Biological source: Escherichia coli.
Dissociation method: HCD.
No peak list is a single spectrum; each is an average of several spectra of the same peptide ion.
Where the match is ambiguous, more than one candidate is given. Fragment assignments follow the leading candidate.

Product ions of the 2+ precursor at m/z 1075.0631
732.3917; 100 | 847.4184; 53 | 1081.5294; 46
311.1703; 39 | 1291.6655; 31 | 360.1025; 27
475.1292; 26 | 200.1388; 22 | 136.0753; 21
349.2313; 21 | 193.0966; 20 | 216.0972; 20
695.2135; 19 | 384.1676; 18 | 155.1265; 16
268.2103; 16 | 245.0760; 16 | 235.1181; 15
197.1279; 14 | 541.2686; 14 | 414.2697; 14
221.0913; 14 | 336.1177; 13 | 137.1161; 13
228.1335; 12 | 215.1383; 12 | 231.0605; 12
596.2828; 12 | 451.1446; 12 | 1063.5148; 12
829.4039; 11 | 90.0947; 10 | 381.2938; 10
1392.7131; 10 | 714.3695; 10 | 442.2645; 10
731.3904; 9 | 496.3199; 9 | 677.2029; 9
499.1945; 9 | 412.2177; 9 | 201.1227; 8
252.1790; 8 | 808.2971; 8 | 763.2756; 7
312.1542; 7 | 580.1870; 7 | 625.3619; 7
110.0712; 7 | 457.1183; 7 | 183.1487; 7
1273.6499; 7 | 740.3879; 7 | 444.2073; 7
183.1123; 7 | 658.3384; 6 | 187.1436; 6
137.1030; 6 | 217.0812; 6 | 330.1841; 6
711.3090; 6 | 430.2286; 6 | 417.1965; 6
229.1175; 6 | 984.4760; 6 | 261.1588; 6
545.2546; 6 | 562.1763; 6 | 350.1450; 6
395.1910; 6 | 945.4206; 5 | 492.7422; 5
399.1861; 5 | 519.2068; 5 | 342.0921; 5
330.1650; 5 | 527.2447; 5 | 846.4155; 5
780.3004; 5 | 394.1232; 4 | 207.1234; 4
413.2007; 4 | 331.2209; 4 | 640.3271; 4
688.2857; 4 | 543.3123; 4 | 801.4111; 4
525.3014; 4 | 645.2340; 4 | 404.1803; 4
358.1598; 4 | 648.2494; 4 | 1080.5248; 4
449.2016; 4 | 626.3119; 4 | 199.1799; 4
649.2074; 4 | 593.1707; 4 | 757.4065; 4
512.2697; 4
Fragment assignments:
m/z 110.0712: imm(H)
m/z 137.1161: y1-H2O
m/z 155.1265: y1
m/z 187.1436: a2
m/z 197.1279: b2-H2O
m/z 215.1383: b2
m/z 252.1790: y2
m/z 311.1703: b3-H2O
m/z 312.1542: b3-NH3
m/z 330.1650: internal-ITD
m/z 331.2209: y3-H2O
m/z 349.2313: y3
m/z 413.2007: internal-DVTP
m/z 414.2697: a4
m/z 417.1965: internal-TDVT
m/z 430.2286: internal-TNIT
m/z 442.2645: b4
m/z 444.2073: internal-NITD
m/z 499.1945: internal-NGC(cm)R(+10)
m/z 525.3014: b5-H2O
m/z 541.2686: y9^2
m/z 543.3123: b5
m/z 640.3271: b6-H2O
m/z 658.3384: b6
m/z 757.4065: b7
m/z 847.4184: y7
m/z 984.4760: y8
m/z 1081.5294: y9
m/z 1291.6655: y11
m/z 1392.7131: y12
Top hit: ITNITDVTPIPHNGC(cm)R(+10)PPK(+8) [confident, 99%]
PTMs: carboxymethylation on C15, a heavy SILAC label on R16 and a heavy SILAC label on K19
Elemental formula: C80[13C]12H151N21[15N]6O29S
Calculated mass: 2148.1116 Da
Bond coverage: 12 of 18
Source protein: Small ribosomal subunit protein uS11 (rpsK, P0A7R9)
Location: 107-125
Species: Escherichia coli
Order not shown by the fragments: I1-T2, N3-I4, P9-I10, N13-R16